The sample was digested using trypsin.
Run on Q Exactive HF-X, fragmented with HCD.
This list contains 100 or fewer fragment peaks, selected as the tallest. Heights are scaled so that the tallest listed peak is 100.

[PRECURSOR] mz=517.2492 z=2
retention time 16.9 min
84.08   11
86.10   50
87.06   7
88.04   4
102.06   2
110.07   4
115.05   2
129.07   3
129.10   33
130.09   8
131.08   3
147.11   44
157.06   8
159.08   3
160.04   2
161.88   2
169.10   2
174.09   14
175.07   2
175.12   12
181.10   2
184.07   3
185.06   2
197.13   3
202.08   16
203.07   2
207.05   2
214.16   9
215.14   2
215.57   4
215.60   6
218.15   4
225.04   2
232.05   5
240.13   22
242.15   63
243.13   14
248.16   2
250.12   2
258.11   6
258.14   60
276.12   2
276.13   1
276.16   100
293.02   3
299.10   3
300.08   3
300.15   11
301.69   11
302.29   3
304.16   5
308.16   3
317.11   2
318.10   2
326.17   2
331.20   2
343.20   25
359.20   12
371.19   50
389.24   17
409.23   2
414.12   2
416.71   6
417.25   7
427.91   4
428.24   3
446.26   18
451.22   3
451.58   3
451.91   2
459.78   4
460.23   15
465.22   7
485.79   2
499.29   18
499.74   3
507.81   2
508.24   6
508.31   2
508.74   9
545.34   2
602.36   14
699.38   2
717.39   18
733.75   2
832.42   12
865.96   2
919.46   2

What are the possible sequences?
NSDN(deam)GKLER
Confidence in the match: 0.99

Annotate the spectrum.
86.10,Imm-L/I
717.39,y6
202.08,b2
460.23,y8^2
602.36,y5
174.09,a2
359.20,y6^2
832.42,y7
175.12,y1
84.08,Imm-K-NH3
301.69,y5^2
508.74,prec-NH3^2
417.25,y3
87.06,a1
416.71,y7^2
508.24,prec-H2O^2
304.16,y2
88.04,Imm-D
451.22,y8-H2O^2
299.10,b3-H2O
184.07,b2-H2O
300.08,b3-NH3
545.34,y4
185.06,b2-NH3
102.06,Imm-E
699.38,y6-H2O
317.11,b3
414.12,b4-H2O
919.46,y8
318.10,internal SDN(deam)

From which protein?
EF2, translation elongation factor 2 (EF2, D7FZQ6), residues 300 to 308.

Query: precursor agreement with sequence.
The error is +0.2 ppm relative to the theoretical m/z of 517.2491.

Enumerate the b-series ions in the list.
b2 and b3.